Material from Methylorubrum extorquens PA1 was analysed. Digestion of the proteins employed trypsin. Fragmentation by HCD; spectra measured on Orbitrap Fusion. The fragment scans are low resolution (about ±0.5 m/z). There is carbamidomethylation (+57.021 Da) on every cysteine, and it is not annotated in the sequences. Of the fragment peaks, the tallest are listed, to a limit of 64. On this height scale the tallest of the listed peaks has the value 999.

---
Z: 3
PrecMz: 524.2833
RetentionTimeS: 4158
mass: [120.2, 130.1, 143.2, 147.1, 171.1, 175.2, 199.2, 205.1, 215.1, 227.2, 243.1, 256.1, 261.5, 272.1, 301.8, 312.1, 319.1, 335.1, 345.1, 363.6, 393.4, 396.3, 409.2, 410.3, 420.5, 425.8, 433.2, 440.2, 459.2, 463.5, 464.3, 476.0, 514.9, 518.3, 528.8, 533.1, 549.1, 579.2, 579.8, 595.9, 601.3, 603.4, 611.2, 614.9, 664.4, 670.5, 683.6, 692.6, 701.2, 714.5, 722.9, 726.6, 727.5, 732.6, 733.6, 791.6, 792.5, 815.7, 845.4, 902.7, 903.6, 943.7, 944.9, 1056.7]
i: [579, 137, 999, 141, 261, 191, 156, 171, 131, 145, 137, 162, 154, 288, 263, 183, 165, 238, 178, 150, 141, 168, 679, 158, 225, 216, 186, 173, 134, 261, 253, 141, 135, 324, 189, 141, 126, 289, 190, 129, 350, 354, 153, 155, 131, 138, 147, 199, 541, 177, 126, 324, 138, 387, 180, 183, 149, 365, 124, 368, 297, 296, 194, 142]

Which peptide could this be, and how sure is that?
#1 GLGDATLQTLHAFAR | 99%

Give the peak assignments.
  143.2 a2+
  120.2 imm(F)
  701.2 y13++
  815.7 y7+
  601.3 y5+
  518.3 precursor-H2O+++
  943.7 y8+
  171.1 b2+
  420.5 b9-H2O++
  944.9 y8+ M+1
  175.2 y1+
  579.8 y10++
  528.8 y9++
  714.5 y6+
  396.3 b5-H2O+
  614.9 y11++
  1056.7 y9+
  393.4 y3+

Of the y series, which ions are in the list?
y1, y3, y5, y6, y7, y8, y9, y10, y11 and y13.

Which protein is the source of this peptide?
DNA 3'-5' helicase (KEC54_01365, A0AAX3WIN6), residues 457 to 471 (other genes whose proteins hold it: 1).

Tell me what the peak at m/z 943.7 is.
m/z 943.7: y8+, the last 8 residues (QTLHAFAR), charge 1+.